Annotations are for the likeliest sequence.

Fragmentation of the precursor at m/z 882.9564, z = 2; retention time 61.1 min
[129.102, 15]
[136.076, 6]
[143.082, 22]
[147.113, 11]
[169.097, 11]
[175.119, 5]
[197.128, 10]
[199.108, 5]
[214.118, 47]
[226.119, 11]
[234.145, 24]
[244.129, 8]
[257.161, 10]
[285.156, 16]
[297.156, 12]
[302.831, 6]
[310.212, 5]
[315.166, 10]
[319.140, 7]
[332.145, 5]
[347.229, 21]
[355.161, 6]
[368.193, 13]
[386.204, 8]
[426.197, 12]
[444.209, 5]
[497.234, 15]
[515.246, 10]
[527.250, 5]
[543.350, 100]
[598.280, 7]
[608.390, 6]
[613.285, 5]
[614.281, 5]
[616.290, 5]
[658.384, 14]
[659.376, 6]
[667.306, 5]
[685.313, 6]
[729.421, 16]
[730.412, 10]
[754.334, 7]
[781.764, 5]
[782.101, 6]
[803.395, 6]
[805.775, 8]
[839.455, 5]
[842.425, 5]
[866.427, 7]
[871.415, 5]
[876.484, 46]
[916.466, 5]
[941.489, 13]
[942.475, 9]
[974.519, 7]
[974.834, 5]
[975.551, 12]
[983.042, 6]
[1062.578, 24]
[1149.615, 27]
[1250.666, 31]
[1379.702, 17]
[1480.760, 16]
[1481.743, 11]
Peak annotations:
y5: 543.35
b3: 214.12
y8: 876.48
y12: 1250.67
y11: 1149.62
y2: 234.15
y10: 1062.58
b2: 143.08
y3: 347.23
y13: 1379.70
y7: 729.42
y14: 1480.76
b4: 285.16
y1-18: 129.10
b6-18: 497.23
y6: 658.38
b5-18: 368.19
y9: 975.55
AAT-18 internal: 226.12
y1: 147.11
a4: 257.16
PV internal: 197.13
AAAT internal: 315.17
b6: 515.25
AAT internal: 244.13
b5: 386.20
b7-18: 598.28
b8-18: 685.31
y16-17^2: 803.40
PVI internal: 310.21
TET internal: 332.15
b7: 616.29
b10-18: 871.42
Candidate: AAAATETSSVFADPVISK
P(correct): 0.99
Mods: none; Precursor error: +2.3 ppm; Explained intensity: 73%; From protein: Small ribosomal subunit protein uS7m (Mrps7, Q80X85); Location: 76-93; Precursor neutral mass: 1763.898 Da

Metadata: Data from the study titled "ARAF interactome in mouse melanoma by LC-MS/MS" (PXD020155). Organism(s): Mus musculus. Sample details: strain: NRAS-mutated mouse melanoma cells; material: cultured melanoma cells; medium: HAM F-12 with 10% fetal bovine serum; extract: anti-ARAF immunoprecipitation, on-bead tryptic digest. The proteins had been digested by trypsin. Setup: Q Exactive HF-X, HCD.